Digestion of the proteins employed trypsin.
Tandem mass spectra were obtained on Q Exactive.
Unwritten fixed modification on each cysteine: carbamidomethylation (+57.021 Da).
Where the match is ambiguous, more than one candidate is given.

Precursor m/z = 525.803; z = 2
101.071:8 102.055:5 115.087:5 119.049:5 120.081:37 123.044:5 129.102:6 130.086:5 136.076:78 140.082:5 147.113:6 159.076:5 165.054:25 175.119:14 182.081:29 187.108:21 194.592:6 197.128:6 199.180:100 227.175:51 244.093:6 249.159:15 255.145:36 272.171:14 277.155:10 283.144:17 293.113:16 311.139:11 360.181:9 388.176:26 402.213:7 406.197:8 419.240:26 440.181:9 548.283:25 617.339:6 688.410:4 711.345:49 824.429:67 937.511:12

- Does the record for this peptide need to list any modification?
  No.

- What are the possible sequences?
  LLLYEFPR
Confidence: 99%

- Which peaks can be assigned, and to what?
  y1	175.119
y2	272.171
y3	419.240
y4	548.283
y5	711.345
y6	824.429
y7	937.511
b2	227.175
y2-NH3	255.145
y3-NH3	402.213
a2	199.180
int. LY-CO	249.159
int. LY	277.155
int. YE	293.113
int. LYE	406.197
int. YEF	440.181
immonium E	102.055
immonium F	120.081
immonium Y	136.076